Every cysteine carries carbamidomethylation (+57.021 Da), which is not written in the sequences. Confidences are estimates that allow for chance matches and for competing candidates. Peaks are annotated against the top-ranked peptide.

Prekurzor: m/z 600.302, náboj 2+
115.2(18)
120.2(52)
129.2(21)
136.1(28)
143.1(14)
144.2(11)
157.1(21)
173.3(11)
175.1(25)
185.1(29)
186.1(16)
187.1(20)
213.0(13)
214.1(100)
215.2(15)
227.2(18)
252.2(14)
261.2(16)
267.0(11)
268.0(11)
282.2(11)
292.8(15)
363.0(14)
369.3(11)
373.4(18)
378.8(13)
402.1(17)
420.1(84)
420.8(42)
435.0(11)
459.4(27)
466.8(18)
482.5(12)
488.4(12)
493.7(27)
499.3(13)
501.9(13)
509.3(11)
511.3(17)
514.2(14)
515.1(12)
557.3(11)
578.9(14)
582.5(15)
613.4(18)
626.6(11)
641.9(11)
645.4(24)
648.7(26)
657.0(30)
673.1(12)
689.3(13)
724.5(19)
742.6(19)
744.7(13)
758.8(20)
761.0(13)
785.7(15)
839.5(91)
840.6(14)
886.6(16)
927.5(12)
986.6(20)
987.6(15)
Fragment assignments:
b1	115.2
Imm-F	120.2
y1-H2O	157.1
y1	175.1
b2	214.1
y7++	420.1
y4	514.2
y5	613.4
y6	742.6
y7	839.5
y7 iso1	840.6
y8	986.6
y8 iso1	987.6
Peptide call: (+43.01)-AVFPEVMAHR [85%]
Chemical formula: C53H82N16O14S
Intensity explained: 37%
Precursor neutral mass: 1198.589 Da
Stretches of unproven order: M7-H9

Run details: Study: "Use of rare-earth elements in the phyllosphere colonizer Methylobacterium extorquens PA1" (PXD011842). The sample comes from Methylorubrum extorquens PA1. Conditions of this sample: strain: PA1; material: bacterial cells. Peptides were produced with trypsin as the protease. Instrument and fragmentation method: Orbitrap Fusion, HCD. Fragment tolerance: 0.5 m/z.